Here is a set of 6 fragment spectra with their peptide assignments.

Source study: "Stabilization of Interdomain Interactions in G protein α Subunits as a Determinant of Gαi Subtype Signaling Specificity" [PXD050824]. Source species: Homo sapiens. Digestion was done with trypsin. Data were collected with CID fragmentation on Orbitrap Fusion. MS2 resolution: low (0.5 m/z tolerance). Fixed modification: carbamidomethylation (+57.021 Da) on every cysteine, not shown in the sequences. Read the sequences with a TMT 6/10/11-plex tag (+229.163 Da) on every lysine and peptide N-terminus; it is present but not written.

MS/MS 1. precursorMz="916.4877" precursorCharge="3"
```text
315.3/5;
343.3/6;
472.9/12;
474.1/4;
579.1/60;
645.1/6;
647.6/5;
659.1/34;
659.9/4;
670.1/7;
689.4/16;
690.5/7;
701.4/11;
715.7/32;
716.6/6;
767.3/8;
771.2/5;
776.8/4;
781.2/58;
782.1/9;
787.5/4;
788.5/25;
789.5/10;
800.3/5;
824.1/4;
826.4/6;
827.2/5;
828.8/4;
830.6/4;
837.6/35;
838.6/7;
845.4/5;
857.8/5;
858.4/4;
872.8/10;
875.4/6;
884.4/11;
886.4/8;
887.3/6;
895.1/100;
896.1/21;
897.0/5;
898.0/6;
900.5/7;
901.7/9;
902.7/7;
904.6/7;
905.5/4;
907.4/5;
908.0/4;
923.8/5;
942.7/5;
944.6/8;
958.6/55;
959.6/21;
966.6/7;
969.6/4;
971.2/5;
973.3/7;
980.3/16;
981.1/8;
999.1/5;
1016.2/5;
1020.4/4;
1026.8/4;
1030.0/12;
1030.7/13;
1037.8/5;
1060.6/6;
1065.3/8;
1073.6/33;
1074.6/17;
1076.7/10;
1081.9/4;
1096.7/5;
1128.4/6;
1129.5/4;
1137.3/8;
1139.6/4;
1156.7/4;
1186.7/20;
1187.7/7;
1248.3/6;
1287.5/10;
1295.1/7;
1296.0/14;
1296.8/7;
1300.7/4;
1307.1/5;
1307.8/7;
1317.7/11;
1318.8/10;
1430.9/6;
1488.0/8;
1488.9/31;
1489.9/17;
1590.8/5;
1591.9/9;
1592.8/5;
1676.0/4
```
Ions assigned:
  689.4 y6
  788.5 y7 +V
  901.7 y8 +L
  958.6 y9 +G
  1073.6 y10 +D
  1186.7 y11 +I
  1317.7 y12 +M
  1430.9 y13 +L
  1590.8 y14 +C
  830.6 b3 +GKW
  944.6 b4 +N
  472.9 b4++
  1156.7 b6 +PD
  579.1 b6++
  781.2 b9++ +CLM
  837.6 b10++ +I
  895.1 b11++ +D
  980.3 b13++ +GL
  1030.0 b14++ +V
  1137.3 b16++ +SQ
  343.3 y3-H2O
  1300.7 y12-NH3
  659.1 b7++ or y12++
  715.7 b8++ or y13++
  690.5 y6 M+1
  789.5 y7 M+1
  959.6 y9 M+1
  1074.6 y10 M+1
  1187.7 y11 M+1
  1318.8 y12 M+1
Assignment: GKWNPDCLMIDGLVSQLGER as its M+1 isotope
Match confidence: 0.99
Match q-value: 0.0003; From protein: Protein ELYS (AHCTF1, Q8WYP5); Location: 716-735; Order not fixed by the main ion series: G1-W3, P5-D6, S15-Q16, L17-R20

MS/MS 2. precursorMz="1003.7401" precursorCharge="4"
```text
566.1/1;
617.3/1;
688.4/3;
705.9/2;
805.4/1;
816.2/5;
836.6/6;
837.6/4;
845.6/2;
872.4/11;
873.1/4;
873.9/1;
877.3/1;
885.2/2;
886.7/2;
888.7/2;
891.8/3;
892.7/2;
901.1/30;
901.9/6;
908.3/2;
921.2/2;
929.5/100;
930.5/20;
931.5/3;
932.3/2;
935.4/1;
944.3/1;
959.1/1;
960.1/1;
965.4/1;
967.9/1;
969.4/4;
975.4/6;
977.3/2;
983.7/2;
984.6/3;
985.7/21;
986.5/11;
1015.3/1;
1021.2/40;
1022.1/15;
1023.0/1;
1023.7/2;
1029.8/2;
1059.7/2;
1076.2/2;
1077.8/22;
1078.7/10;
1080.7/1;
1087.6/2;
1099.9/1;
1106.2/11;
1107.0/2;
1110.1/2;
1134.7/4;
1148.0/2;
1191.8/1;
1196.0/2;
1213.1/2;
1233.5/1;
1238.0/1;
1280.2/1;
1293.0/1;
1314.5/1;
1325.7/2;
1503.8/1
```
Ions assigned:
  836.6 y14++
  901.1 y15++ +E
  929.5 y16++ +G
  1134.7 y20++
  1076.2 y28+++
  688.4 b6
  872.4 b15++
  985.7 b17++ +LL
  1021.2 b18++ +A
  1077.8 b19++ +L
  1106.2 b20++ +G
Assignment: EGGSGAPEQAECVELLLALGEPAEELCEEFLAHAR as its M+1 isotope
Match confidence: 0.90
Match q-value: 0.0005; From protein: Vacuolar protein sorting-associated protein 51 homolog (VPS51, Q9UID3); Location: 243-277; Order not fixed by the main ion series: E1-A6, E8-L15, P22-R35

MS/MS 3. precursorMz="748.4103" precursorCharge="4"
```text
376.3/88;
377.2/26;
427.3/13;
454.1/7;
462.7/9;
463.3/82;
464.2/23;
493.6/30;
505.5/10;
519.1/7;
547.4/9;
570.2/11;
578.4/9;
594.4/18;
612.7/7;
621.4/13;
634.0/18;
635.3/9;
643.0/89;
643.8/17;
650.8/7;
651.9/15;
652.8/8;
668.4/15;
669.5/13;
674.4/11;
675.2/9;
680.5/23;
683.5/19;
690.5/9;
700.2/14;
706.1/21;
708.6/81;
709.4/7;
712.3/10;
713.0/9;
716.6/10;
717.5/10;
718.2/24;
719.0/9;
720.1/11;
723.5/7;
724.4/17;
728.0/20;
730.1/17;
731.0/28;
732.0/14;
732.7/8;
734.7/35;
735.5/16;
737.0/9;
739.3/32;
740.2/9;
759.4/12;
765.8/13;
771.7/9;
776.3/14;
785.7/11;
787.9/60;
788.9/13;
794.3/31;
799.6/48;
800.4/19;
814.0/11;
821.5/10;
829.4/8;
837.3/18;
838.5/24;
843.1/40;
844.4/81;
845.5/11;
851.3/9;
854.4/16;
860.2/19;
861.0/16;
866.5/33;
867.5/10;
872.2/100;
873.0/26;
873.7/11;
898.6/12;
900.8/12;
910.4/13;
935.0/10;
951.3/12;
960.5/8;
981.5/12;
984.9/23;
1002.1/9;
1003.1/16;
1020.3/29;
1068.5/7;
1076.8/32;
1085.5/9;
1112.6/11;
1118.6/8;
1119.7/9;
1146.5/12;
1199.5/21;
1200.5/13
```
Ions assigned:
  376.3 y1 +K
  463.3 y2 +S
  594.4 y3 +M
  723.5 y4 +E
  838.5 y5 +D
  731.0 y11++
  787.9 y12++ +N
  844.4 y13++ +L
  1003.1 y16++ +STE
  683.5 b4
  898.6 b6 +SQ
  708.6 b11++
  814.0 b13++ +NP
  935.0 b15++ +IE
  1020.3 b17++ +VA
  1076.8 b18++ +I
  454.1 b2-NH3
  377.2 y1 M+1
  464.2 y2 M+1
Assignment: IQVISQSSTELNPIEVAIDEMSK as its M+1 isotope
Match confidence: 0.99
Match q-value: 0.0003; From protein: Dedicator of cytokinesis protein 10 (DOCK10, Q96BY6); Location: 2016-2038; Order not fixed by the main ion series: I1-I4, S5-Q6, S8-E10, I14-E15, V16-A17

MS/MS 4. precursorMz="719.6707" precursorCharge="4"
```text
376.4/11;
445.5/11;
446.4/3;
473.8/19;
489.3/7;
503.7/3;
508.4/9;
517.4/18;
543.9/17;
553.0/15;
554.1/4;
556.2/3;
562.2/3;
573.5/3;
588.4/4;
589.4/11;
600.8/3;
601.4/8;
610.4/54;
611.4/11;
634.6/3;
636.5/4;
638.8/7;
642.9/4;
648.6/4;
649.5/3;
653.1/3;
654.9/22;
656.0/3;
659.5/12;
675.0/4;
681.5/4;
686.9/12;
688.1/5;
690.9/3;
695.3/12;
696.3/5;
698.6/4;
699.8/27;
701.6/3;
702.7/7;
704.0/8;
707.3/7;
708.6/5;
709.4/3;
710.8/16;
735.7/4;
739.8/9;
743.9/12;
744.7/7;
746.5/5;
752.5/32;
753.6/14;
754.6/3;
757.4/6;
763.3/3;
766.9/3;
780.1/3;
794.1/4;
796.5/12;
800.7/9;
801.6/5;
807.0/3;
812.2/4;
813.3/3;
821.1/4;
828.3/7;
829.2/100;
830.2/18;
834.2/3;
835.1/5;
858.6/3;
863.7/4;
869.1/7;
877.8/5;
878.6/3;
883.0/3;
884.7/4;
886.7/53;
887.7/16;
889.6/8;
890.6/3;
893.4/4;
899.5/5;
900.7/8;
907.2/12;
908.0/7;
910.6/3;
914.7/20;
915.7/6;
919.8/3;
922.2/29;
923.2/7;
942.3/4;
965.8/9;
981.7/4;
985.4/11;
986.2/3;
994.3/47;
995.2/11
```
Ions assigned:
  376.4 y1 +K
  588.4 y3 +VL
  914.7 y6 +PTQ
  800.7 y10++
  829.2 y11++ +G
  886.7 y12++ +N(+0.98)
  922.2 y13++ +A
  965.8 y14++ +S
  994.3 y15++ +G
  589.4 b3 +VFI
  889.6 b5 +YH
  445.5 b5++
  473.8 b6++ +G
  517.4 b7++ +S
  553.0 b8++ +A
  610.4 b9++ +N(+0.98)
  695.3 b11++ +GI
  654.9 b14+++ +NTK
  752.5 b4 or b12++
  890.6 b5 M+1
  915.7 y6 M+1
Assignment: VFIYHGSAN(+0.98)GINTKPTQVLK
Match confidence: 0.98
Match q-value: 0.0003; From protein: Integrin alpha-6 (ITGA6, P23229); Location: 446-465; Order not fixed by the main ion series: V1-I3, Y4-H5, N12-K14, P15-Q17, V18-L19

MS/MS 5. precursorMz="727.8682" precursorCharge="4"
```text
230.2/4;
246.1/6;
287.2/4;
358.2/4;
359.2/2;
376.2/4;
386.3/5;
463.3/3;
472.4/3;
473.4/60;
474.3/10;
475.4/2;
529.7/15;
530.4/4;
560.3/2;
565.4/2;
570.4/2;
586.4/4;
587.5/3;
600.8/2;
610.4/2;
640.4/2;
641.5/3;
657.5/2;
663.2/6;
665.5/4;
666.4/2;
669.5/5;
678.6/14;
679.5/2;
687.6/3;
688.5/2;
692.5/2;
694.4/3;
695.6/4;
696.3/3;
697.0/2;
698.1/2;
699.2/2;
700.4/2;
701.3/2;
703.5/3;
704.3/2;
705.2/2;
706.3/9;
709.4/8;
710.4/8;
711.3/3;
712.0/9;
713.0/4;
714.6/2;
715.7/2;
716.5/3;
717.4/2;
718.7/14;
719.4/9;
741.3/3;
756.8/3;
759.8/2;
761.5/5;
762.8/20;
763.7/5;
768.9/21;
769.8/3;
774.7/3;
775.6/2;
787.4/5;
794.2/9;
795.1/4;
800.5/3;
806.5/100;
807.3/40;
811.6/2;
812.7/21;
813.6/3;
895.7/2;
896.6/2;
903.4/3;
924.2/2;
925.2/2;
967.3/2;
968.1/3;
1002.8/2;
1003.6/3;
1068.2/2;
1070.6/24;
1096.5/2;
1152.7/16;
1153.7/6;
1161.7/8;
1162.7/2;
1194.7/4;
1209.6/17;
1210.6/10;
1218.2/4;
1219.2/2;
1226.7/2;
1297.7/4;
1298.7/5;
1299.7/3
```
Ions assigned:
  376.2 y1 +K
  473.4 y2 +P
  586.4 y3 +L
  687.6 y4 +T
  903.4 y6 +ES
  386.3 b1 +R
  794.2 b12++
  1161.7 b20++
  1152.7 b20-H2O++
  474.3 y2 M+1
Assignment: RADNCSPVAEEETTGSAESTLPK as its M+1 isotope
Match confidence: 0.99
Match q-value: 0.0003; From protein: Protein TANC1 (TANC1, Q9C0D5); Location: 265-287; Order not fixed by the main ion series: A2-E12, T13-A17, E18-S19

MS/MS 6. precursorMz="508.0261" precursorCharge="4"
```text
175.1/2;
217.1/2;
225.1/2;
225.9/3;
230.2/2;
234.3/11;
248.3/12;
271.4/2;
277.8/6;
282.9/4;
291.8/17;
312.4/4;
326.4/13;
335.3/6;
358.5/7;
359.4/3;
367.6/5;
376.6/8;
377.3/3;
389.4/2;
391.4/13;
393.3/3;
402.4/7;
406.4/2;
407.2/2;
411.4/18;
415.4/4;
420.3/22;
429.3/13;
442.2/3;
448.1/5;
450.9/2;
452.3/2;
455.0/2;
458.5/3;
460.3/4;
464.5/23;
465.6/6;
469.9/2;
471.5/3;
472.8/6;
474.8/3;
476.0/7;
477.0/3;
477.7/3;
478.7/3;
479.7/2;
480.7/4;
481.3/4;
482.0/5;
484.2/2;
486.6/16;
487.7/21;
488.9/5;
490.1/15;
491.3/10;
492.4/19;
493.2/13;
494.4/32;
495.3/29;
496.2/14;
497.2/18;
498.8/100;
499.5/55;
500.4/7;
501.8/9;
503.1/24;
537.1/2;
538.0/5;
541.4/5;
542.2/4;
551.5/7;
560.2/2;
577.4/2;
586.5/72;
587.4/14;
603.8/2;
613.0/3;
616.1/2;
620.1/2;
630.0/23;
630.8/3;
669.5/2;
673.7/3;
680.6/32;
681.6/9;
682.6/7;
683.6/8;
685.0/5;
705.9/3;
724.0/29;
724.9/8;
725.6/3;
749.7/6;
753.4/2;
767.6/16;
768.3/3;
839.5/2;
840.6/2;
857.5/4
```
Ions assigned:
  175.1 y1 +R
  541.4 y4 +PLR
  464.5 y8++
  586.5 y10++ +PF
  391.4 y10+++
  630.0 y11++ +S
  680.6 y12++ +T
  724.0 y13++ +S
  767.6 y14++ +S
  248.3 b2++ +QH
  291.8 b3++ +S
  669.5 b4 +S
  857.5 b6 +TS
  429.3 b6++
  753.4 b5-NH3
  420.3 y11+++ or b6-H2O++
Assignment: QHSSTSPFPTSTPLRR as its M+1 isotope
Match confidence: 0.99
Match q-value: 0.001; From protein: Chromatin assembly factor 1 subunit A (CHAF1A, Q13111); Location: 305-320; Order not fixed by the main ion series: Q1-H2, P7-F8, P9-T12, P13-R15